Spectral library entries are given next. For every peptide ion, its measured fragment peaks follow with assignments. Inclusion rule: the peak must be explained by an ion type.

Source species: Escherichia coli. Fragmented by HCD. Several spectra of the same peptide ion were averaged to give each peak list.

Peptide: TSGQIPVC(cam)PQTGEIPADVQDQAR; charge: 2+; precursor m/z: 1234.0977
peak_mz 169.134; intensity 55; id internal PV-CO
peak_mz 175.119; intensity 72; id y1
peak_mz 186.087; intensity 67; id internal GQ
peak_mz 189.087; intensity 126; id b2
peak_mz 197.129; intensity 87; id internal PV
peak_mz 273.119; intensity 81; id internal SGQ
peak_mz 356.156; intensity 66; id b4-H2O
peak_mz 374.165; intensity 441; id b4
peak_mz 374.215; intensity 144; id y3
peak_mz 459.257; intensity 133; id a5
peak_mz 469.241; intensity 98; id b5-H2O
peak_mz 487.252; intensity 263; id b5
peak_mz 489.242; intensity 57; id y4
peak_mz 582.269; intensity 59; id internal PVC(cam)PQ
peak_mz 617.300; intensity 96; id y5
peak_mz 716.368; intensity 236; id y6
peak_mz 812.899; intensity 112; id y15++
peak_mz 831.394; intensity 58; id y7
peak_mz 843.403; intensity 144; id b8
peak_mz 892.915; intensity 115; id y16++
peak_mz 990.976; intensity 387; id y18++
peak_mz 999.485; intensity 1000; id y9
peak_mz 1047.516; intensity 83; id y19++
peak_mz 1112.568; intensity 168; id y10
peak_mz 1298.632; intensity 194; id y12
peak_mz 1399.680; intensity 134; id y13
peak_mz 1624.792; intensity 572; id y15
peak_mz 1784.828; intensity 148; id y16
peak_mz 1980.948; intensity 366; id y18
Certainty: almost certain, 99%

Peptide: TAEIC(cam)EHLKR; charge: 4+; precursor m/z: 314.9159
peak_mz 102.056; intensity 368; id imm. E
peak_mz 110.073; intensity 903; id imm. H
peak_mz 133.044; intensity 582; id imm. C(cam)
peak_mz 145.098; intensity 735; id a2
peak_mz 155.083; intensity 316; id b2-H2O
peak_mz 173.094; intensity 968; id b2
peak_mz 175.120; intensity 1000; id y1
peak_mz 201.089; intensity 210; id internal AE
peak_mz 249.100; intensity 312; id internal EH-H2O
peak_mz 267.111; intensity 152; id internal EH
peak_mz 302.137; intensity 295; id b3
peak_mz 303.216; intensity 454; id y2
peak_mz 416.300; intensity 588; id y3
peak_mz 553.361; intensity 373; id y4
Certainty: almost certain, 99%